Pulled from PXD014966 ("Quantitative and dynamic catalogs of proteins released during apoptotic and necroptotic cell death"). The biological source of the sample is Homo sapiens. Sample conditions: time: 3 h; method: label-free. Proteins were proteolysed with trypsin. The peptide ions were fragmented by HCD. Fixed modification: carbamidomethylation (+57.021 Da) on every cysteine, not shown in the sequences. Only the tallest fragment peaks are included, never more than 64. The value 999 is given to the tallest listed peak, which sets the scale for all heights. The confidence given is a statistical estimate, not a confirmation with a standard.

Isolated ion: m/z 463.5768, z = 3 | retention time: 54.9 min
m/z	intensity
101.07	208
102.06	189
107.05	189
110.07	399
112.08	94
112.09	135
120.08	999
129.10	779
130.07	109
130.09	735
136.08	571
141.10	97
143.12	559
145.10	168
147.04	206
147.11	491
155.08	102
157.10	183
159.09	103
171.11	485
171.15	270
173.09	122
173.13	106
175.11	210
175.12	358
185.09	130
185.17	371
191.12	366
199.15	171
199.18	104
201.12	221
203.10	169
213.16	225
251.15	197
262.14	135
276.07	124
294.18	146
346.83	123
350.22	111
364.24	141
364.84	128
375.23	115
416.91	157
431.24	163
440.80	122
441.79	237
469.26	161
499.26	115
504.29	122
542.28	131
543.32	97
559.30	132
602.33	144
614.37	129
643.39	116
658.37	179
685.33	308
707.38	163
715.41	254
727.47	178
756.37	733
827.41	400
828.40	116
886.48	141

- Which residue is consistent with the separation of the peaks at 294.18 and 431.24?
  The match is histidine (H): gap 137.06, residue mass 137.06.

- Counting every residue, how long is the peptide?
  12 residues in total.

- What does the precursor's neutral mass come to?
  1387.709 Da; that is (m/z − 1.00728) times 3.

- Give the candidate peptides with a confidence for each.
  TTTAQDLVQHFK - confident, 99%

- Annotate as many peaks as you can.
  101.07 (imm. Q), 110.07 (imm. H), 120.08 (imm. F), 129.10 (y1-H2O), 130.09 (y1-NH3), 147.11 (y1), 175.11 (a2), 185.09 (b2-H2O), 203.10 (b2), 294.18 (y2), 431.24 (y3), 499.26 (y8-NH3^2+), 542.28 (y4-NH3), 559.30 (y4), 658.37 (y5), 886.48 (y7)

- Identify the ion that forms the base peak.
  Peak m/z 120.08 -> imm. F: the immonium ion of phenylalanine.